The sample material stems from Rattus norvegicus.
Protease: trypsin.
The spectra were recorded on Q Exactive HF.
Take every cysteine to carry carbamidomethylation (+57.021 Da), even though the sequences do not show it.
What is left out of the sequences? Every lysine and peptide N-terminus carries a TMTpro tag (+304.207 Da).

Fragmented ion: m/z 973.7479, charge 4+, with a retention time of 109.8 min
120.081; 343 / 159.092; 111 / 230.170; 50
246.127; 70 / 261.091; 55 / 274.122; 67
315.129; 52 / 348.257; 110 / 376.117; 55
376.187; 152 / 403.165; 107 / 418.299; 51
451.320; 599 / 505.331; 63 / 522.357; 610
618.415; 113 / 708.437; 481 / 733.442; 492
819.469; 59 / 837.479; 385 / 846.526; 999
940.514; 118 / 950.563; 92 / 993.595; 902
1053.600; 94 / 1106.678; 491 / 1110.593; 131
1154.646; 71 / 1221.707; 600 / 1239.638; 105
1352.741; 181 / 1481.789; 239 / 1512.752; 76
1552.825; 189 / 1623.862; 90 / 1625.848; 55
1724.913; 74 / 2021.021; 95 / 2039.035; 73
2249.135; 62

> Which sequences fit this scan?
SLLDLFLDMEAATGQEVELCLECIEWAK (99%)

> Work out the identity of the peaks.
120.081 imm(F), 159.092 imm(W), 246.127 int. LC-CO, 261.091 int. ME, 274.122 int. LC, 315.129 int. GQE, 376.117 int. DME, 376.187 int. DLF, 403.165 int. ELC, 451.320 y1, 505.331 b2, 522.357 y2, 618.415 b3, 708.437 y3, 733.442 b4, 819.469 y4-H2O, 837.479 y4, 846.526 b5, 950.563 y5, 993.595 b6, 1106.678 b7, 1110.593 y6, 1221.707 b8, 1239.638 y7, 1352.741 b9, 1481.789 b10, 1512.752 y9, 1552.825 b11, 1623.862 b12, 1625.848 y10, 1724.913 b13, 2021.021 b16-H2O, 2039.035 b16, 2249.135 b18-H2O

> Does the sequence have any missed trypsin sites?
Zero.

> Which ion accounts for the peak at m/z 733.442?
m/z: 733.442 | Ion: b4 | Description: the first 4 residues (SLLD), charge 1+

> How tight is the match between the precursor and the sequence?
Referenced to the computed m/z of 973.7483, the error is -0.4 ppm.